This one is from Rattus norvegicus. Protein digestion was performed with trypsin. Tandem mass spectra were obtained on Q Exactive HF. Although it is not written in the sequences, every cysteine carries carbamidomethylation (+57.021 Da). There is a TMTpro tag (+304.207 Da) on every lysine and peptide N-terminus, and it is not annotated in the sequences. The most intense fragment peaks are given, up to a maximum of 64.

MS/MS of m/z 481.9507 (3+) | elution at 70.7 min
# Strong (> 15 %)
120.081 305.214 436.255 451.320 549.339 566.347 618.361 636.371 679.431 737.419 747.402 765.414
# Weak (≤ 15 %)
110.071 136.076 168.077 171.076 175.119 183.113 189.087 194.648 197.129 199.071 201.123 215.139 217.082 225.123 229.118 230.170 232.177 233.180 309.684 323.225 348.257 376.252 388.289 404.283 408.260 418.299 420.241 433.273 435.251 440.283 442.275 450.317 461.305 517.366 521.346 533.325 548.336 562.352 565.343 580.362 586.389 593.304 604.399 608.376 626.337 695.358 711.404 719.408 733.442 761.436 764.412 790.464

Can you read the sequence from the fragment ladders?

The neutral mass of the precursor (m/z 481.9507, 3+) is 1442.830 Da.

From a start of water plus a proton (19.018), the y ions read from the C-terminal end:
y1 451.320: +432.302 = K(+304.21)
y2 566.347: +115.027 = D
y3 679.431: +113.084 = L/I
What is left from the last y ion to MH+: 764.41 = residues not identified by this step

b ions read from the N-terminal end; the starting point is a proton (1.007):
b1 436.255: +435.248 = M with the terminal +304.21
b2 549.339: +113.084 = L/I
b3 636.371: +87.032 = S
b4 765.414: +129.043 = E
From the last b ion up to MH+ less water: 660.41 = residues not identified by this step

Peptide match MISEIDK; calc. mass 1442.830 Da. These steps cannot tell L from I.

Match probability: 0.99
Labelled peaks: {"y1": 451.320, "y2": 566.347, "y3": 679.431, "b1": 436.255, "b2": 549.339, "b3": 636.371, "b4": 765.414, "y2-18": 548.336, "y4-18": 790.464, "b3-18": 618.361, "b4-18": 747.402, "a1": 408.260, "a2": 521.346, "a3": 608.376, "a4": 737.419, "internal IS-18": 183.113, "internal SE-28": 189.087, "internal SE-18": 199.071, "internal IS": 201.123, "internal SE": 217.082, "internal ID": 229.118, "intact tag": 305.214}